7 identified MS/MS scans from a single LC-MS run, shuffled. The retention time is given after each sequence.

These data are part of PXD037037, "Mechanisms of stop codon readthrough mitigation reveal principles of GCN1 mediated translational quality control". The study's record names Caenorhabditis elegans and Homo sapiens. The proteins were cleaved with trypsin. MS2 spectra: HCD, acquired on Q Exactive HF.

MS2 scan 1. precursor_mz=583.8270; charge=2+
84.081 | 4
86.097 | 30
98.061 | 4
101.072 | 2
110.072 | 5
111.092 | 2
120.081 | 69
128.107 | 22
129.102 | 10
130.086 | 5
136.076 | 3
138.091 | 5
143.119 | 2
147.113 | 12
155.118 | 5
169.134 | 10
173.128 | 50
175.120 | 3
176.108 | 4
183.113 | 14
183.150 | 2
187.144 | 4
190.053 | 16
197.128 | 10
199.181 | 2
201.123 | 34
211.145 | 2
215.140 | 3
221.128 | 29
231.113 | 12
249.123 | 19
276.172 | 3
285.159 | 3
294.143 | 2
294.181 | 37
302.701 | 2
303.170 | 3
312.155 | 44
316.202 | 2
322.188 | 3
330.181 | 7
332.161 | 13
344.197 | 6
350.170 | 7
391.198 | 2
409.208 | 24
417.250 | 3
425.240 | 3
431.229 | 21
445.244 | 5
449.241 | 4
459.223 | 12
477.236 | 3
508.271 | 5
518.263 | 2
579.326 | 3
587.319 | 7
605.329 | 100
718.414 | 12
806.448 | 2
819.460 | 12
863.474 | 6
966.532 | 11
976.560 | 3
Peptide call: VTFTIPVDFK
Chance of being right: 99%
Annotated peaks: y5 (605.33), imm. F (120.08), a2 (173.13), internal PVD (312.16), y2 (294.18), b2 (201.12), imm. L/I (86.10), internal TF-CO (221.13), y3 (409.21), b4-H2O (431.23), internal TF (249.12), b2-H2O (183.11), internal TFT-H2O (332.16), internal TF-H2O (231.11), y6 (718.41), y7 (819.46), internal PVDF (459.22), y1 (147.11), y8 (966.53), internal PV (197.13), y1-H2O (129.10), internal PV-CO (169.13), b3-H2O (330.18), internal TFT (350.17), y5-H2O (587.32), y1-NH3 (130.09), y4 (508.27), internal TI-CO (187.14), imm. K-NH3 (84.08), b4 (449.24), internal IPVD (425.24), y2-H2O (276.17), internal TI (215.14), y5++ (303.17), internal IP (211.15), y3-H2O (391.20), internal IP-CO (183.15)
RT (min): 141.2

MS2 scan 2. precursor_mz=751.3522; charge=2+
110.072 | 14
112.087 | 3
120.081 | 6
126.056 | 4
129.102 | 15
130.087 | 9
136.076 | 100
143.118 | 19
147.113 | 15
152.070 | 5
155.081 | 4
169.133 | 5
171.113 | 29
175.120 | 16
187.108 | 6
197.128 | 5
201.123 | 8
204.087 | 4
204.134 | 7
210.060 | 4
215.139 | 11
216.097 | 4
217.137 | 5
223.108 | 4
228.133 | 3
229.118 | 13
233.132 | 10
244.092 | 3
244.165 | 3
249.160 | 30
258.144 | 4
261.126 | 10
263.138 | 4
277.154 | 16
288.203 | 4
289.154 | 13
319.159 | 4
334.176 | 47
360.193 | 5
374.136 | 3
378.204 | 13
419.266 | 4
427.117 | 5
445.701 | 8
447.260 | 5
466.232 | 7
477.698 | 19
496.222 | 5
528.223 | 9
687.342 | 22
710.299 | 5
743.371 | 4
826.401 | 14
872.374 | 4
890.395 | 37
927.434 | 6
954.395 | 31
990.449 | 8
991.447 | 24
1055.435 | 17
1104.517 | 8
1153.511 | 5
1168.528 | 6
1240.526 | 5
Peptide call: AVYITPM[+15.9949]EDM[+15.9949]ATK
Chance of being right: 99%
Annotated peaks: imm. Y (136.08), b3 (334.18), y8-CH4SO (890.40), y8 (954.40), internal YI-CO (249.16), b2 (171.11), y8++ (477.70), a2 (143.12), y9 (1055.44), internal YI (277.15), y1-H2O (129.10), y1 (147.11), internal YIT (378.20), internal IT (215.14), y1-NH3 (130.09), y9++ (528.22), y8-CH4SO++ (445.70), y10-CH4SO (1104.52), y4 (466.23), y10 (1168.53), y9-CH4SO++ (496.22), b4 (447.26), internal IT-H2O (197.13), internal YIT-H2O (360.19), y6 (710.30), internal VY (263.14), a4 (419.27), internal PM[+15.9949]E (374.14)
RT (min): 63.2

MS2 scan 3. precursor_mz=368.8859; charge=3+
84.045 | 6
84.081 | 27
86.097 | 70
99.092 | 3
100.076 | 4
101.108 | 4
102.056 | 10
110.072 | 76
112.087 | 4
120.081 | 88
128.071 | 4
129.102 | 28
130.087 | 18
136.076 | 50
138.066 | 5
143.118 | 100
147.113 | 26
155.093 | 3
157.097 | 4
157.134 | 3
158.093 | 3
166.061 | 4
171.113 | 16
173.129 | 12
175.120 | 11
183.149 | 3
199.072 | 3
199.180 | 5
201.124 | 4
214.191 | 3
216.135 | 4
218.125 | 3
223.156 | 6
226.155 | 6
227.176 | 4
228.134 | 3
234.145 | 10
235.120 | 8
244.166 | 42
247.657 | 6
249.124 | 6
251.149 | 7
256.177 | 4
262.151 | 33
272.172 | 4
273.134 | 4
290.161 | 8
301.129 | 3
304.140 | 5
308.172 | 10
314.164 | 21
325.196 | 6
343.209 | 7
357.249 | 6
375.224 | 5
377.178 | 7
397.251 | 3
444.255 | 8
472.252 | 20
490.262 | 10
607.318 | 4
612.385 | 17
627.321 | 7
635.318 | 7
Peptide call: RVSEYLIPK
Chance of being right: 99%
Annotated peaks: b2-NH3++ (120.08), imm. L/I (86.10), imm. Y (136.08), y2 (244.17), y1-H2O (129.10), imm. K-NH3 (84.08), y1 (147.11), b4 (472.25), y1-NH3 (130.09), imm. E (102.06), a4 (444.26), b5 (635.32), b3 (343.21), y2-H2O (226.16), y3 (357.25), imm. E-H2O (84.05), b3-H2O (325.20), b2 (256.18), a5 (607.32), imm. K (101.11), imm. R-NH3 (112.09)
RT (min): 62.5

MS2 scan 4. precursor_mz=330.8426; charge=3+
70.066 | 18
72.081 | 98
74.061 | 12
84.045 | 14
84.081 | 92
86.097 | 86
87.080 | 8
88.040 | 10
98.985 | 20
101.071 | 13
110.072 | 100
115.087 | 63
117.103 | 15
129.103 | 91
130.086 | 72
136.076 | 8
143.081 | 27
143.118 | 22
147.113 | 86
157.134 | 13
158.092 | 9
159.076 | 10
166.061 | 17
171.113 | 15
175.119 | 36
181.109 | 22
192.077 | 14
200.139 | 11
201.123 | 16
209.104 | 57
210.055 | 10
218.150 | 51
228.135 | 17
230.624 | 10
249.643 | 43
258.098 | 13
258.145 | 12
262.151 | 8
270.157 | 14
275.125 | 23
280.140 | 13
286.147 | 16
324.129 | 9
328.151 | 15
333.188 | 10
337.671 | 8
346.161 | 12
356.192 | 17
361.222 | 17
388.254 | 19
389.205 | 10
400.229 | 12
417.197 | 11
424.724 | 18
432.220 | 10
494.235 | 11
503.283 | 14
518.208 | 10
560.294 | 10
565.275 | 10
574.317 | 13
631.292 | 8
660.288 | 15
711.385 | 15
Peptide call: AAHHADGLAK
Chance of being right: 99%
Annotated peaks: imm. H (110.07), imm. K-NH3 (84.08), y1-H2O (129.10), imm. L/I (86.10), y1 (147.11), y1-NH3 (130.09), a2 (115.09), b4++ (209.10), y2 (218.15), b2 (143.08), internal HH (275.13), internal GL-CO (143.12), y4 (388.25), y8++ (424.72), y7++ (356.19), y2-NH3 (201.12), y7 (711.39), b7 (660.29), internal GL (171.11), y5 (503.28), y6 (574.32), b3 (280.14), internal AHH (346.16), y1++ (74.06), b4 (417.20), y2-H2O (200.14), imm. D (88.04), a4 (389.21), internal HAD (324.13)
RT (min): 9.4

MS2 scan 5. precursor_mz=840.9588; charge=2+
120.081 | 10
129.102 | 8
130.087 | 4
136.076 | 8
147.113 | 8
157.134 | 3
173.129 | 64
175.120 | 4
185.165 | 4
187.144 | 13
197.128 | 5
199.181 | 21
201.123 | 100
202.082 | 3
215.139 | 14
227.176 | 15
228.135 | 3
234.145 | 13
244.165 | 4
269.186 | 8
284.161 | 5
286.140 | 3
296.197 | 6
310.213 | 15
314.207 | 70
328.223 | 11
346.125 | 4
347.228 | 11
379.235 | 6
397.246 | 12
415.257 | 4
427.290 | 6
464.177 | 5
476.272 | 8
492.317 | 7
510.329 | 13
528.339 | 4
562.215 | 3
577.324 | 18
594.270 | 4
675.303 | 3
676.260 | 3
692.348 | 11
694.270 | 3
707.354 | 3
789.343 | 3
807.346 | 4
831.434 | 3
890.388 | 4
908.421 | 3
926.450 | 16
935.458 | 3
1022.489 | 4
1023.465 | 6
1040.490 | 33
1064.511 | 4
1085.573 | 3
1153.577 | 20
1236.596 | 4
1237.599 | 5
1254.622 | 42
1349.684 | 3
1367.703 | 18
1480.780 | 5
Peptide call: SIIITINSFDTELSK
Chance of being right: 99%
Annotated peaks: b2 (201.12), b3 (314.21), a2 (173.13), y11 (1254.62), y9 (1040.49), internal II-CO (199.18), y10 (1153.58), y12 (1367.70), y5 (577.32), y8 (926.45), internal IIT-H2O (310.21), internal II (227.18), internal IT (215.14), y2 (234.15), b5-H2O (510.33), internal IT-CO (187.14), y3 (347.23), y6 (692.35), internal IIT (328.22), imm. F (120.08), y1 (147.11), y4 (476.27), y1-H2O (129.10), y9-NH3 (1023.47), b4 (427.29), b3-H2O (296.20), internal IT-H2O (197.13), y11-NH3 (1237.60), internal NSFD (464.18), y13 (1480.78), b5 (528.34), y9-H2O (1022.49), y1-NH3 (130.09), internal DTE (346.13), internal NS (202.08), internal IN (228.14), y12-H2O (1349.68)
RT (min): 141.7

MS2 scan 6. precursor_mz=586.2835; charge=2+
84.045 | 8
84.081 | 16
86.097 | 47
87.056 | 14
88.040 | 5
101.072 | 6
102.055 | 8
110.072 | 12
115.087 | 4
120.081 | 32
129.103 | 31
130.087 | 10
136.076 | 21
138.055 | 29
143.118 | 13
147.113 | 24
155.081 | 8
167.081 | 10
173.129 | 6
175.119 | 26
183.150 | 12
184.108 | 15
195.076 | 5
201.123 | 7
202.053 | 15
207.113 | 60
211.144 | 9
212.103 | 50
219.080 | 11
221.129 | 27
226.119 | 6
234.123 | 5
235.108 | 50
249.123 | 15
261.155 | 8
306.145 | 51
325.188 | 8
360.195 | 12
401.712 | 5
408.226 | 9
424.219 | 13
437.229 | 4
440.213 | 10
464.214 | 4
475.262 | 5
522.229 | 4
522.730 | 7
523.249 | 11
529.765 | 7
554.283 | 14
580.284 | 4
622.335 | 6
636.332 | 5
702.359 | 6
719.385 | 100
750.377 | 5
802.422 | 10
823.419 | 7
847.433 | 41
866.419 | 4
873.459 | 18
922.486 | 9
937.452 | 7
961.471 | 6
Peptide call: SFAM[+15.9949]PFNSVR
Chance of being right: 99%
Annotated peaks: y6 (719.39), a2 (207.11), b3 (306.15), b2 (235.11), imm. F (120.08), y1 (175.12), y8-CH4SO (873.46), precursor-CH4SO++ (554.28), imm. N (87.06), y6++ (360.20), y7-CH4SO (802.42), y8 (937.45), y5 (622.34), y6-NH3 (702.36), y4 (475.26), y7 (866.42)
Further peaks fit a co-eluting peptide: IPNPNIDFNK, 2+, precursor 586.31. Ions: y1 (147.11), b2 (211.14), y2 (261.16), b3 (325.19), y3 (408.23), y4 (523.25), y5 (636.33), y6 (750.38), y7 (847.43), y8 (961.47)
RT (min): 86.3

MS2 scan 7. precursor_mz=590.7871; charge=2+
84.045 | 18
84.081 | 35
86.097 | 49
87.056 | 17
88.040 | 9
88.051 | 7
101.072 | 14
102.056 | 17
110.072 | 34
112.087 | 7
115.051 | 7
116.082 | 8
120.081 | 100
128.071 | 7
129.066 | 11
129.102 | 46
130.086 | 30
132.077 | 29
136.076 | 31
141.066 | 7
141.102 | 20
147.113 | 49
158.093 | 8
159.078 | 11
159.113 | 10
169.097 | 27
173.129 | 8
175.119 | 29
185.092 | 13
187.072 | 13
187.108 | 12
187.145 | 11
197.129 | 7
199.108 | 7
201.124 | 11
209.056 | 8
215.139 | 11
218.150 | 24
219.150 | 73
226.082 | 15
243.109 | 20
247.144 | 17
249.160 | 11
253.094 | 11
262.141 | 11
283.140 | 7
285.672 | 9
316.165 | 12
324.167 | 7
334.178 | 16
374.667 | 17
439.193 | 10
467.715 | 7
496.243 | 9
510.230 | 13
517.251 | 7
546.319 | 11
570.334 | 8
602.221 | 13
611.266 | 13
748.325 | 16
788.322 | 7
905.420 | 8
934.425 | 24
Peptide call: FVSVHDAYDK
Chance of being right: 99%
Annotated peaks: imm. F (120.08), a2 (219.15), y1 (147.11), y1-H2O (129.10), imm. K-NH3 (84.08), imm. H (110.07), imm. Y (136.08), y1-NH3 (130.09), internal VS-H2O (169.10), y8 (934.43), y6++ (374.67), b2 (247.14), b3 (334.18), y6 (748.33), y5 (611.27), internal DA (187.07), internal VS (187.11), b3-H2O (316.17), y2 (262.14), internal HD (253.09), internal DA-CO (159.08), internal SVHD (439.19), internal VS-CO (159.11), imm. D (88.04), y4 (496.24), y8++ (467.72), y9++ (517.25), internal SVH (324.17)
RT (min): 47.2